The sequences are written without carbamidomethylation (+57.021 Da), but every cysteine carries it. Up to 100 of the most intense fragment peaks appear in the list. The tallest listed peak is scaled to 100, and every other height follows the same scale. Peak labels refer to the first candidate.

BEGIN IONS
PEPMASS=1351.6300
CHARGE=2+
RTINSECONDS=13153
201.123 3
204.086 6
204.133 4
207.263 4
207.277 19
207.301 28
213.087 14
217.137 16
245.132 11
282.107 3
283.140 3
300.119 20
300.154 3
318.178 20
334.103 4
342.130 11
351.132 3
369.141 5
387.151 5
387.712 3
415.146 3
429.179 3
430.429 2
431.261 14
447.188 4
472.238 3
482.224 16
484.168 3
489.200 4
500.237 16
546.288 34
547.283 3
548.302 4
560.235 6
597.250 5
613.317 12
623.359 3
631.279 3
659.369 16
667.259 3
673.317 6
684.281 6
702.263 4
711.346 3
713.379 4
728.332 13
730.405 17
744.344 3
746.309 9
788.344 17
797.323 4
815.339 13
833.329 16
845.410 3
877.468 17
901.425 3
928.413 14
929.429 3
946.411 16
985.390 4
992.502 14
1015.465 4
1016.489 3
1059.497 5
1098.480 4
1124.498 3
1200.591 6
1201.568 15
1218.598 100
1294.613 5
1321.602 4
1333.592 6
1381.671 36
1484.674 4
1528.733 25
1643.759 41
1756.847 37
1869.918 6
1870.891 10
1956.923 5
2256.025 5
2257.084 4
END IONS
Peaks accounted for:
| m/z | ion |
|---|---|
| 1218.598 | y11 |
| 1643.759 | y14 |
| 1756.847 | y15 |
| 1381.671 | y12 |
| 546.288 | y5 |
| 1528.733 | y13 |
| 300.119 | internal SDP |
| 318.178 | y3 |
| 730.405 | y7 |
| 877.468 | y8 |
| 659.369 | y6 |
| 500.237 | internal PDSSI |
| 833.329 | b8 |
| 946.411 | b9 |
| 217.137 | a2 |
| 1201.568 | y11-NH3 |
| 431.261 | y4 |
| 992.502 | y9 |
| 213.087 | internal DP |
| 928.413 | b9-H2O |
| 815.339 | b8-H2O |
| 613.317 | internal PDSSII |
| 245.132 | b2 |
| 342.130 | internal PED |
| 746.309 | b7 |
| 1200.591 | y11-H2O |
| 673.317 | internal PEDFAI |
| 1869.918 | y16 |
| 560.235 | internal PEDFA |
| 1059.497 | b10 |
| 387.151 | internal PDSS |
| 1956.923 | y17 |
| 489.200 | internal PEDF |
| 334.103 | internal MSD |
| 1484.674 | b13 |
| 204.133 | y2 |
| 713.379 | y7-NH3 |
| 1321.602 | b12 |
| 447.188 | b4 |
| 415.146 | internal SDPD |
| 201.123 | internal SI |
| 282.107 | internal SDP-H2O |
| 429.179 | b4-H2O |
| 300.154 | internal AID |
Leading candidate: LMSDPDSSIIDFYPEDFAIDLNGK (0.99)
Calculated monoisotopic mass: 2701.2469 Da
Error: -0.5 ppm
Matched intensity: 74%
Backbone bonds with an ion: 17 of 23
From protein: 5'-3' exoribonuclease 2 (XRN2, Q9H0D6)
Position in protein: 617-640
Measured neutral mass: 2701.245 Da

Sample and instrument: The material is from Homo sapiens. The sample: strain: OVISE; material: cultured cells; genotype: ARID1A mutant with tet-inducible wild-type ARID1A; treatment: doxycycline (ARID1A induction); dose: 1 µg/ml; time: 96 h; medium: RPMI 1640 with 10% fetal calf serum. Proteins were proteolysed with trypsin. Fragmentation | HCD.